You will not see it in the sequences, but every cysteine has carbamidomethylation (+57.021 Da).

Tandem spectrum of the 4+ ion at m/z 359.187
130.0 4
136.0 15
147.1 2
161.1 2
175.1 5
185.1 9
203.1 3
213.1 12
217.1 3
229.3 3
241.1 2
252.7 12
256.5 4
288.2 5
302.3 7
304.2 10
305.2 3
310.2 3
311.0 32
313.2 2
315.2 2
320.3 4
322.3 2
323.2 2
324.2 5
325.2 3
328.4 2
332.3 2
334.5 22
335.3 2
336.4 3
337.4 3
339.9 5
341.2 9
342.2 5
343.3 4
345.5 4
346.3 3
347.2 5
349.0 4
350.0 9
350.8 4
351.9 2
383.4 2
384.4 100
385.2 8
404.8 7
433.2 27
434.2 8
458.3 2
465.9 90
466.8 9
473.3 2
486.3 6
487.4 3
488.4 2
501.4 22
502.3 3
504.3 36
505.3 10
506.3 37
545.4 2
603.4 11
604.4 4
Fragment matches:
- imm. Y, 136.0
- y1, 175.1
- b4^2+, 252.7
- y2, 288.2
- b2, 304.2
- y7^3+, 311.0
- b5^2+, 334.5
- b8^3+, 350.0
- y6^2+, 384.4
- b3, 433.2
- b3 M+1, 434.2
- y7^2+, 465.9
- y8^2+, 501.4
- b4, 504.3
- b4 M+1, 505.3
- y4-H2O, 506.3
Top candidate: RFEAYGWHVIR 95%
PTMs: none
Bonds covered: 7 of 10
Stretches of unproven order: R1-F2, G6-H8

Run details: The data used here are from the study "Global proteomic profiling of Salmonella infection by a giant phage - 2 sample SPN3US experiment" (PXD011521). Digestion enzyme: trypsin. The mass spectrometer was LTQ Orbitrap Velos. Expect fragment mass errors of up to 0.5 m/z.